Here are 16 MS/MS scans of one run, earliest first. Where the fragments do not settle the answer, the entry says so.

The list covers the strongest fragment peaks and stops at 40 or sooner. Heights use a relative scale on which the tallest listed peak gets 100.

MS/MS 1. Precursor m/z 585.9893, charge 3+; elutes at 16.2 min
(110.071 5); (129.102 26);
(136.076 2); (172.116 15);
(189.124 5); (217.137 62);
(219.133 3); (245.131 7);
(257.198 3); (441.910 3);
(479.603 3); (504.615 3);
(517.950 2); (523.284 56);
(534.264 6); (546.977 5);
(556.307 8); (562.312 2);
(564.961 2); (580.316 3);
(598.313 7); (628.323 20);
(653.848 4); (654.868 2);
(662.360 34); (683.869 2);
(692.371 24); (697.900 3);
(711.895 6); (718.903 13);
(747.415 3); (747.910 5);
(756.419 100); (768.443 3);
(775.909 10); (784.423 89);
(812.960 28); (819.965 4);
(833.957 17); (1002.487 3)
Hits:
1. MIKKPRPTRAEGSDVA 90%
Mods: none | Monoisotopic mass: 1754.9461 Da | Explained intensity: 64% | Observed mass: 1754.946 Da | Residues the ladder does not order: P5-R6, P7-D14
Fragment annotation:
756.419  y14++
784.423  b14++
217.137  a2
812.960  y15++
692.371  y13++
628.323  y12++
833.957  b15++
775.909  b14-NH3++
245.131  b2
747.910  y14-NH3++
189.124  y2
504.615  y14+++
257.198  internal-KK
1002.487  y10
580.316  parent-NH3+++
747.415  y14-H2O++

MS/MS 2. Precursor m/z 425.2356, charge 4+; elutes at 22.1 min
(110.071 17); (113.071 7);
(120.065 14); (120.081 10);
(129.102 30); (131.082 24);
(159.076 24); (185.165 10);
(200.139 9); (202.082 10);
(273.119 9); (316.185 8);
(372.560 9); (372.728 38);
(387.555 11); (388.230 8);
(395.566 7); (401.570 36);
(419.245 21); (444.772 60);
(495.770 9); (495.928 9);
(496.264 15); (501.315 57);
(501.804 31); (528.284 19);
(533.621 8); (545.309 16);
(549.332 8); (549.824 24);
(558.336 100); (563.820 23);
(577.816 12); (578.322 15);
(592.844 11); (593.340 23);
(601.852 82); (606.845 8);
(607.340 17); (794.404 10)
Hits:
1. VLHEKTPVSEKVTKC 90%
Mods: none | Monoisotopic mass: 1696.9182 Da | Explained intensity: 11% | Observed mass: 1696.913 Da | Residues the ladder does not order: H3-T6, P7-V8, S9-E10, K11-C15
Fragment annotation:
110.071  H immonium
578.322  y5
496.264  y13+++ iso1
185.165  a2
794.404  y7
495.928  y13+++
495.770  y9++
533.621  y14+++

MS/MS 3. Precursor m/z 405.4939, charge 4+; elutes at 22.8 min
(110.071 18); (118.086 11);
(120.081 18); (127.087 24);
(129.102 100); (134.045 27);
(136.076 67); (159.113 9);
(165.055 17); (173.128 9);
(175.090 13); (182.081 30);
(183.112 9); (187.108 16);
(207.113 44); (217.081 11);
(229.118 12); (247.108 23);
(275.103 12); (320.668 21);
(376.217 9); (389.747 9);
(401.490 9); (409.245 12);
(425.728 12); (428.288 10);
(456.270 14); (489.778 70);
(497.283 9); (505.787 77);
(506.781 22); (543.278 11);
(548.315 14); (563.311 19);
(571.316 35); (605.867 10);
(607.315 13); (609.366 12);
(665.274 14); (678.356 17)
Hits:
1. DEKKKGPKVTVKVY 90%
Mods: none | Monoisotopic mass: 1617.9454 Da | Explained intensity: 19% | Observed mass: 1617.946 Da | Residues the ladder does not order: D1-K8, T10-V11, K12-V13
Fragment annotation:
136.076  Y immonium
182.081  y1
456.270  b8++
409.245  y3
609.366  y5
217.081  a2
605.867  b11++
497.283  b9-NH3++

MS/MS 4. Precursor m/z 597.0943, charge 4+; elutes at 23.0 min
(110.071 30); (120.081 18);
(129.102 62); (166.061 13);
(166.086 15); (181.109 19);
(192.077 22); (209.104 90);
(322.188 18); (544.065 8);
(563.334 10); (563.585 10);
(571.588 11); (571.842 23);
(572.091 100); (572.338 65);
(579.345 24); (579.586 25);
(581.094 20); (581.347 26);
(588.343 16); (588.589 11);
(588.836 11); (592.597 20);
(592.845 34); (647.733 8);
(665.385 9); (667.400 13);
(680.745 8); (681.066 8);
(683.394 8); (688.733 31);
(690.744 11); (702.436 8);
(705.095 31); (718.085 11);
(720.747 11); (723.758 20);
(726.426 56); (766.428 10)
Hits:
1. AHLALKHRQGKNHKM(ox)RIIAF 60%
Observed mass: 2384.348 Da
Fragment annotation:
209.104  b2
726.426  y18+++
592.845  parent-NH3++++
688.733  y17+++
110.071  H immonium
581.347  parent-CH4SO++++ iso1
581.094  parent-CH4SO++++
592.597  parent-H2O++++
181.109  a2
120.081  F immonium
322.188  b3
166.086  y1
766.428  y6

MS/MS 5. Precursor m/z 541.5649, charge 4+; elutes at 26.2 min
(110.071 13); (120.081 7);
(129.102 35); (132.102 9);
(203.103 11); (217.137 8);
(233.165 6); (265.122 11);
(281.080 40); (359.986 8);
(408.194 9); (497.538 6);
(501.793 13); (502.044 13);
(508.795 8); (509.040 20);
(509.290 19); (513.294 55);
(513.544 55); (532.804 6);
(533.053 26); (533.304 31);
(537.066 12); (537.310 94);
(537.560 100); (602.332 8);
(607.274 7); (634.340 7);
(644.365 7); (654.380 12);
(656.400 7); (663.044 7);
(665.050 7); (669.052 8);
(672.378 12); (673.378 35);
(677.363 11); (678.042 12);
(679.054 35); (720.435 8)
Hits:
1. KSGRSAHQVARYRPRAPII 60%
Observed mass: 2162.230 Da
Fragment annotation:
537.560  parent-NH3++++ iso1
537.310  parent-NH3++++
679.054  y18+++
110.071  H immonium
537.066  parent-H2O++++
132.102  y1
720.435  y12++
656.400  y11++

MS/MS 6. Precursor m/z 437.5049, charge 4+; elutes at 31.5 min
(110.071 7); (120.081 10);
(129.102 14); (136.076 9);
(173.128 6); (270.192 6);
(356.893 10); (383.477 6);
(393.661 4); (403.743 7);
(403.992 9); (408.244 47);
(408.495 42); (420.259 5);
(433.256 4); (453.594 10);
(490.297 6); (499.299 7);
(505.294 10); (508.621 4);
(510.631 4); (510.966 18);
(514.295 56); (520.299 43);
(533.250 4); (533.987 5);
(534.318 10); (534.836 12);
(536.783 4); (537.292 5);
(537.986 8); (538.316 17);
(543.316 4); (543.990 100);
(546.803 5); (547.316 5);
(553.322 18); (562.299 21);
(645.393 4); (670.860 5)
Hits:
1. RIYELRNKERISVA 90%
Mods: none | Monoisotopic mass: 1745.9901 Da | Explained intensity: 20% | Observed mass: 1745.990 Da | Residues the ladder does not order: R1-I2, L5-R10, I11-S12
Fragment annotation:
520.299  b12+++
562.299  b4
553.322  b13+++
453.594  b10+++
136.076  Y immonium
270.192  b2
433.256  b3

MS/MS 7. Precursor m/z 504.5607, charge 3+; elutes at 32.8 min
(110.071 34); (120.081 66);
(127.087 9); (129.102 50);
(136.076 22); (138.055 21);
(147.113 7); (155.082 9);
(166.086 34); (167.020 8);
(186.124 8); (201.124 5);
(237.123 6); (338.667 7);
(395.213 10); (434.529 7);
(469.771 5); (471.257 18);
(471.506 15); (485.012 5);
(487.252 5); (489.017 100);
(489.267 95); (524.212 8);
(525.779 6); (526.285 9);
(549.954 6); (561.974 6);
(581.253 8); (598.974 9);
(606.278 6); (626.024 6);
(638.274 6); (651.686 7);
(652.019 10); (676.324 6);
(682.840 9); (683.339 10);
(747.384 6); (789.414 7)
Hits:
1. DRDHTGKM(ox)GFNAF 90%
Mods: oxidation on M8 | Monoisotopic mass: 1510.6623 Da | Explained intensity: 24% | Observed mass: 1510.660 Da | Residues the ladder does not order: D1-H4, T5-F10
Fragment annotation:
120.081  F immonium
166.086  y1
110.071  H immonium
581.253  b10++
524.212  b4
237.123  y2
638.274  b11++

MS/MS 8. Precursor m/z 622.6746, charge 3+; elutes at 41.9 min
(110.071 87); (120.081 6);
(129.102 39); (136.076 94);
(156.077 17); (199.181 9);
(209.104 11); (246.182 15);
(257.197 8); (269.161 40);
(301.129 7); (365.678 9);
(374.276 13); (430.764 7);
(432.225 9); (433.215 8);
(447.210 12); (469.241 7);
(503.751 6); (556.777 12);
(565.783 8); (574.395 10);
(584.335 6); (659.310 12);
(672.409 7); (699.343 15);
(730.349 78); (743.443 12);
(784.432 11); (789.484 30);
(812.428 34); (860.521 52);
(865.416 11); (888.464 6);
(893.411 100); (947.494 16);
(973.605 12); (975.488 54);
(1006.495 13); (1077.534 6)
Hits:
1. DSRATAGAYIASQTVKKV 90%
Mods: none | Monoisotopic mass: 1865.0007 Da | Explained intensity: 54% | Observed mass: 1865.002 Da | Residues the ladder does not order: S2-G7, S12-Q13, T14-V15, K17-V18
Fragment annotation:
893.411  b9
136.076  Y immonium
730.349  b8
860.521  y8
789.484  y7
246.182  y2
374.276  y3
1006.495  b10
973.605  y9
659.310  b7
447.210  b9++
865.416  a9
574.395  y5
365.678  b8++
257.197  internal-KK
430.764  y8++
1077.534  b11
503.751  b10++
584.335  y17+++
Probably co-isolated: AREAEAAIYHL (2+), giving y2 269.161, y3 432.225, b7 699.343, b8 812.428, b9 975.488

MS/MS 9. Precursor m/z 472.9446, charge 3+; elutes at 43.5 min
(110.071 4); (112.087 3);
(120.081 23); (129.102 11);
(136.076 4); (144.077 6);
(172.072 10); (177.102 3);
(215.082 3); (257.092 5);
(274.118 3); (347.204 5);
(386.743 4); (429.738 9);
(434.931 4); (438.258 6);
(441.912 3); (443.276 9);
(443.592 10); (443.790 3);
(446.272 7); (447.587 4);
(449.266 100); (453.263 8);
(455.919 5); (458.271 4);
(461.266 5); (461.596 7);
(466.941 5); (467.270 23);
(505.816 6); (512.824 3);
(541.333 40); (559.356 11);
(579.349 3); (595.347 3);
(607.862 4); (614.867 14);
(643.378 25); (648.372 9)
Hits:
1. NGFGRIGRLVTRA 90%
Mods: none | Monoisotopic mass: 1415.8110 Da | Explained intensity: 46% | Observed mass: 1415.812 Da | Residues the ladder does not order: F3-I6, G7-R8, T11-A13
Fragment annotation:
541.333  y10-NH3++
643.378  y12-NH3++
120.081  F immonium
467.270  parent-NH3+++
614.867  y11-NH3++
559.356  y5
172.072  b2
429.738  b8++
446.272  y4
144.077  a2
466.941  parent-H2O+++
347.204  y3
386.743  y7++
434.931  y12+++
512.824  y9-NH3++
112.087  R-NH3 immonium

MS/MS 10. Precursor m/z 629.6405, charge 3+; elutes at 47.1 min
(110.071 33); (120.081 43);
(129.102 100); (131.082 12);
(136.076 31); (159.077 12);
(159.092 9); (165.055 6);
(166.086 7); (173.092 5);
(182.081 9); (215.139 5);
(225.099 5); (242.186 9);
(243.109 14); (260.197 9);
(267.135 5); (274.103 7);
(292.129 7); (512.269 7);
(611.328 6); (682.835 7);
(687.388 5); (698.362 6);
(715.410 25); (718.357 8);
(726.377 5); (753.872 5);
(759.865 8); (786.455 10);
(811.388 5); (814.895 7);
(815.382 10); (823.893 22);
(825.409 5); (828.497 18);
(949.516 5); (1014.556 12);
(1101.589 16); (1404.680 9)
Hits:
1. KM(ox)RNGYELSPTAAANFT 90%
Mods: oxidation on M2 | Monoisotopic mass: 1885.8992 Da | Explained intensity: 19% | Observed mass: 1885.900 Da | Residues the ladder does not order: K1-A12, F16-T17
Fragment annotation:
120.081  F immonium
136.076  Y immonium
718.357  b13++
682.835  b12++
753.872  b14++
267.135  y2

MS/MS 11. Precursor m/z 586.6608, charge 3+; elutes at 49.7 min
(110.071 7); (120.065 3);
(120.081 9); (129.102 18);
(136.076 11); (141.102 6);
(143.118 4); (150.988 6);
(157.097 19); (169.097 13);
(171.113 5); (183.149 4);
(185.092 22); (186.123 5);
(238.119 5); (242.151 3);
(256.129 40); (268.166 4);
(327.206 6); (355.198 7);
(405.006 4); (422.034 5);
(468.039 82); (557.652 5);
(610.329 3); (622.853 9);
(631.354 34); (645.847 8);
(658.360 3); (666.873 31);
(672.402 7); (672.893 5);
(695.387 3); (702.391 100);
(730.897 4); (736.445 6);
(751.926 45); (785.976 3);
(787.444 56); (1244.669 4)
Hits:
1. SPAVAAPAYSRALSRQL 90%
Mods: none | Monoisotopic mass: 1756.9584 Da | Explained intensity: 69% | Observed mass: 1756.961 Da | Residues the ladder does not order: P7-L17
Fragment annotation:
702.391  y13++
787.444  y15++
751.926  y14++
256.129  b3
631.354  y11++
666.873  y12++
185.092  b2
157.097  a2
169.097  internal-PA
136.076  Y immonium
355.198  b4
327.206  a4
141.102  internal-PA-CO
238.119  b3-H2O
557.652  y16+++
171.113  internal-AV
143.118  internal-AV-CO
1244.669  y11-NH3
268.166  internal-PAV
242.151  y2-H2O
658.360  y12-NH3++

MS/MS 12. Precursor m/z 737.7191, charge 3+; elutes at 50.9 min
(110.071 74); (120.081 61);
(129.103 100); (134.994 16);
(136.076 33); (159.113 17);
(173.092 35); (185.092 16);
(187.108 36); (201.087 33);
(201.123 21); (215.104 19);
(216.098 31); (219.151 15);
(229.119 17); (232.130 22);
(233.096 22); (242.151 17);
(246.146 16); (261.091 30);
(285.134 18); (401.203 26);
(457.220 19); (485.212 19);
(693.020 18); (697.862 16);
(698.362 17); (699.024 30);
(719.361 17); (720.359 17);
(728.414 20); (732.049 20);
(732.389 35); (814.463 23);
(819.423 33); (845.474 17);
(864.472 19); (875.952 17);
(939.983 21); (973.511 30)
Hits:
1. AEFHTELERLPAKDIQTNV 90%
Mods: none | Monoisotopic mass: 2210.1331 Da | Explained intensity: 41% | Observed mass: 2210.135 Da | Residues the ladder does not order: A1-E2, F3-H4, T5-A12, K13-D14, N18-V19
Fragment annotation:
110.071  H immonium
120.081  F immonium
732.389  parent-NH3+++ iso1
173.092  a2
819.423  b14++
201.087  b2
232.130  y2
939.983  b16++
732.049  parent-NH3+++
485.212  b4
457.220  a4
215.104  y2-NH3
875.952  b15++
698.362  b12++ iso1
697.862  b12++

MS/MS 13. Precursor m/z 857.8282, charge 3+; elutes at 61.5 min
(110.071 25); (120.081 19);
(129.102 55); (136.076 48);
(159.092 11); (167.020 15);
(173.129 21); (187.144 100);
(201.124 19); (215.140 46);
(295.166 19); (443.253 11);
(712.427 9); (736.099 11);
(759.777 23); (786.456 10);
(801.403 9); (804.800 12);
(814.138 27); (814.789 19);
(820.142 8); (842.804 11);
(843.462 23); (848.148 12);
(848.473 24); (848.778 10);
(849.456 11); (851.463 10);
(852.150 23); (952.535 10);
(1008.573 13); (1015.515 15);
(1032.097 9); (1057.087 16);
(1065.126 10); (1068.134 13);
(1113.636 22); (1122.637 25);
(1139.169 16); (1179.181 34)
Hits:
1. TIIDILTKRNNAQRQQIKAAYL 90%
Mods: none | Monoisotopic mass: 2570.4657 Da | Explained intensity: 47% | Observed mass: 2570.463 Da | Residues the ladder does not order: T1-I2, L6-K18, Y21-L22
Fragment annotation:
187.144  a2
136.076  Y immonium
215.140  b2
1179.181  y20++
1122.637  y19++
852.150  parent-NH3+++
1113.636  y19-H2O++
295.166  y2
1139.169  b20++
1008.573  y17++
1068.134  b18++
443.253  b4
786.456  y20+++
1065.126  y18++

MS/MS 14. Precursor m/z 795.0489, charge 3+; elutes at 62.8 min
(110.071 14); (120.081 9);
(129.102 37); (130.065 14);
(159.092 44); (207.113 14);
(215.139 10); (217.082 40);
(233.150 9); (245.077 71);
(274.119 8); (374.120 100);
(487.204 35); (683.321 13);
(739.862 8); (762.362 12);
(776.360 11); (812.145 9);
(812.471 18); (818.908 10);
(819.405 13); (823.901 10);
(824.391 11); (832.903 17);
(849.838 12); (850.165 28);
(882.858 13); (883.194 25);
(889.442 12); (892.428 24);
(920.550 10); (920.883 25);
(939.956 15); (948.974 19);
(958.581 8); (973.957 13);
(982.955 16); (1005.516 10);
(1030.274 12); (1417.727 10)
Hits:
1. DEELLGDGHSYSPRAIHSWLT 90%
Mods: none | Monoisotopic mass: 2382.1240 Da | Explained intensity: 55% | Observed mass: 2382.125 Da | Residues the ladder does not order: D1-E2, G6-H9, S10-S18, L20-T21
Fragment annotation:
374.120  b3
245.077  b2
159.092  W immonium
217.082  a2
487.204  b4
892.428  y16++
948.974  y17++
982.955  b18++
939.956  y17-H2O++
110.071  H immonium
973.957  b18-H2O++
1417.727  y12
1005.516  y18++
215.139  y2-H2O
233.150  y2
274.119  internal-SW

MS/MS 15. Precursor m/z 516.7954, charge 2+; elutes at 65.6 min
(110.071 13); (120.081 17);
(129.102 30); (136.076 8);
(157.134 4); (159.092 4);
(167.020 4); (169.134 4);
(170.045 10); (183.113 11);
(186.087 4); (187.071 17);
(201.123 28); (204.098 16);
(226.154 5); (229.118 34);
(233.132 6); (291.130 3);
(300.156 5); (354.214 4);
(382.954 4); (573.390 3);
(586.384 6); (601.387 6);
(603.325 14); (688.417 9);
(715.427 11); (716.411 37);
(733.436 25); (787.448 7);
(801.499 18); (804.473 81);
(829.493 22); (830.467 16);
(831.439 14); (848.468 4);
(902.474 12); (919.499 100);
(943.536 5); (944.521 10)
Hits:
1. IDAFRLINA 99%
Mods: none | Monoisotopic mass: 1031.5764 Da | Explained intensity: 71% | Observed mass: 1031.576 Da | Residues the ladder does not order: F4-R5
Fragment annotation:
919.499  y8
804.473  y7
716.411  b6
229.118  b2
201.123  a2
733.436  y6
829.493  b7
801.499  a7
187.071  y2-NH3
120.081  F immonium
204.098  y2
603.325  b5
902.474  y8-NH3
688.417  a6
787.448  y7-NH3
300.156  b3
943.536  b8
186.087  y2-H2O

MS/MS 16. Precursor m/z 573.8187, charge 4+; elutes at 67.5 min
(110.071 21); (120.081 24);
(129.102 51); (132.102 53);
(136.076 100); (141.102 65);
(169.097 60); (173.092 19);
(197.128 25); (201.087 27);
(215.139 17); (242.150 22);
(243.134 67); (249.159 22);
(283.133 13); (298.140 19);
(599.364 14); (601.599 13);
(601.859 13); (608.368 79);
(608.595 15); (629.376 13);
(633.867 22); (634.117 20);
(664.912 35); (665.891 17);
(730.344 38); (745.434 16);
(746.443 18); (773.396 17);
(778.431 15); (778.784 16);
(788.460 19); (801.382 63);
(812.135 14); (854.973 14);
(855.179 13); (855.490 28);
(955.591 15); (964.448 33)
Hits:
1. ADSRATAGAYIASQTVKKVIEI 60%
Observed mass: 2291.246 Da
Fragment annotation:
136.076  Y immonium
608.368  y11++
243.134  y2-H2O
801.382  b9
132.102  y1
730.344  b8
664.912  y12++
964.448  b10
173.092  internal-AT
746.443  y13++
599.364  y11-H2O++

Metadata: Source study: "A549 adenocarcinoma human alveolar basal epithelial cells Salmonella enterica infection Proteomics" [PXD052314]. The study's record names Escherichia coli and Homo sapiens. Experimental condition: strain: A549; material: cells. Proteolytic digestion was not part of the sample preparation. Acquired on Orbitrap Exploris 480 with HCD.